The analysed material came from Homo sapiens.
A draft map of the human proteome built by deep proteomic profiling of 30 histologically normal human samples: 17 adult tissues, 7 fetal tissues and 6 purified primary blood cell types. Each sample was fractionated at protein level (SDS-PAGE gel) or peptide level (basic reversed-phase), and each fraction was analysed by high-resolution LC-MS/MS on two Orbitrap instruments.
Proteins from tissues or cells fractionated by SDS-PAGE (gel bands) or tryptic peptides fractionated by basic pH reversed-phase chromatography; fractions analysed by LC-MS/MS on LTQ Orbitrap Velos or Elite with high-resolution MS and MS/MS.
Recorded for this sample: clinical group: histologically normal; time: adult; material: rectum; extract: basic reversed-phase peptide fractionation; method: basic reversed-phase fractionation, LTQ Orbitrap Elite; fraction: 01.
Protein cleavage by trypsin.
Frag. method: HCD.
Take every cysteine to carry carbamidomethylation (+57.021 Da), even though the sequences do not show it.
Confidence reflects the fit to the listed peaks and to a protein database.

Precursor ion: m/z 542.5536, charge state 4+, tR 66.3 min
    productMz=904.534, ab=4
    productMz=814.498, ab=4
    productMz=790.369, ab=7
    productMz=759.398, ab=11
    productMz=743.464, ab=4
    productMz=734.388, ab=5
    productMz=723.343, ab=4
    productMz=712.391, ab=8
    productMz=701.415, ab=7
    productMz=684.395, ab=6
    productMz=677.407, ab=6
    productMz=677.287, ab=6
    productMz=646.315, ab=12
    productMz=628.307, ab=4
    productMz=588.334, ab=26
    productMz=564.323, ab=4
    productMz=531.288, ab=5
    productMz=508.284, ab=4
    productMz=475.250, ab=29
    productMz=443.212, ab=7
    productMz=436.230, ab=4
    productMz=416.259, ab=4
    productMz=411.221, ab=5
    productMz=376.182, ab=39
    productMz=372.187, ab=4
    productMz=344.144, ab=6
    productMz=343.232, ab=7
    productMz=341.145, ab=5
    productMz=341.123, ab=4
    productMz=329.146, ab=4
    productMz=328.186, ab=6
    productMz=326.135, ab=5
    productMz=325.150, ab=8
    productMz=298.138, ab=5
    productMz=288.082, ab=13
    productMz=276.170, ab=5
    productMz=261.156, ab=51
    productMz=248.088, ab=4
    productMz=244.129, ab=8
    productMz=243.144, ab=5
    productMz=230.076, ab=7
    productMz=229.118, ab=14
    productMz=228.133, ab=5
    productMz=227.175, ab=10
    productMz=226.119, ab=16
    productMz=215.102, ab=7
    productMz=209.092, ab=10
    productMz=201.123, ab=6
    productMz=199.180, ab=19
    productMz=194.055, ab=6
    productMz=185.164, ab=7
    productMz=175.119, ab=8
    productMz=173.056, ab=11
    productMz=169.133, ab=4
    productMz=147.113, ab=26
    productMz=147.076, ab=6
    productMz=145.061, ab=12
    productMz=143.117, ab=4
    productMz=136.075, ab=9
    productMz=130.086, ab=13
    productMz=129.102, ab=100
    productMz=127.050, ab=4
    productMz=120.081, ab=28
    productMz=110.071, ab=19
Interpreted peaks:
m/z 110.071: H immonium
m/z 120.081: F immonium
m/z 129.102: y1-H2O
m/z 130.086: y1-NH3
m/z 145.061: a2
m/z 147.113: y1
m/z 173.056: b2
m/z 199.180: internal-LI-CO
m/z 215.102: internal-VN(+0.98)
m/z 227.175: internal-LI
m/z 228.133: internal-NL
m/z 230.076: internal-N(+0.98)N
m/z 243.144: y2-H2O
m/z 244.129: y2-NH3
m/z 261.156: y2
m/z 276.170: internal-FK
m/z 288.082: b3
m/z 328.186: internal-LVN(+0.98)
m/z 329.146: internal-VN(+0.98)N
m/z 376.182: y3
m/z 436.230: internal-NLHA
m/z 475.250: y4
m/z 588.334: y5
m/z 677.287: b6
m/z 684.395: y6-NH3
m/z 701.415: y6
m/z 790.369: b7
m/z 814.498: y7
Possible identities:
#1 DGDFKNLKNLHALILVN(+0.98)NK (firm)
Modified residues: deamidation on N17
Molecular formula: C97H159N27O29
Precursor error: +2.6 ppm
Source protein: Decorin (DCN, P07585)
Residues: 98-116
Order not shown by the fragments: D1-G2, F4-N6, K8-A12